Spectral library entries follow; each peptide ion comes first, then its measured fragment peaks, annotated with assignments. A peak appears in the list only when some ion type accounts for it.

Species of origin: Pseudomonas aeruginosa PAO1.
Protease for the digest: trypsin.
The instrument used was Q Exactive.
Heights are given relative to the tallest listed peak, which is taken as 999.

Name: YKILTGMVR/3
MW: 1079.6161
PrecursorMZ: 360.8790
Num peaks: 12
84.0810 350 imm K-NH3
86.0968 999 imm L/I
104.0533 206 imm M
136.0756 846 imm Y
158.0925 55 y1-NH3
175.1189 378 y1
257.1604 61 y2-NH3
274.1864 324 y2
292.1643 61 b2
405.2284 73 y3
462.2496 774 y4
563.2977 208 y5
Match confidence: confident, 99%

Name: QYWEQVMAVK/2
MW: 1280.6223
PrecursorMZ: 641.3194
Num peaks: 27
101.0713 225 a1
104.0529 96 imm M
129.1022 297 y1-H2O
130.0860 228 y1-NH3
136.0754 218 imm Y
147.1127 448 y1
159.0914 999 imm W
246.1801 202 y2
264.1335 560 a2
274.1183 245 b2-H2O
292.1286 208 b2
316.1282 120 internal WE
317.2177 300 y3
448.2594 385 y4
461.1833 159 b3-NH3
487.2409 139 y8-NH3^2
547.3265 234 y5
632.3104 500 p-H2O^2
658.3572 124 y6-NH3
675.3828 276 y6
717.2963 108 b5-H2O
786.4150 139 y7-H2O
804.4285 535 y7
816.3696 211 b6-H2O
817.3545 150 b6-NH3
990.5087 500 y8
1018.4465 223 b8-H2O
Match confidence: confident, 99%

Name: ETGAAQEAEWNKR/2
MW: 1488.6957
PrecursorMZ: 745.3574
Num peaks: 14
175.1194 192 y1
288.1166 239 b3
341.1454 662 b4-H2O
412.1801 260 b5-H2O
417.2571 242 y3
603.3380 230 y4
630.3039 308 y11^2
732.3751 204 y5
736.3487 352 p-H2O^2
736.8473 572 p-NH3^2
803.4163 895 y6
932.4586 999 y7
1060.5123 806 y8
1131.5499 673 y9
Match confidence: confident, 99%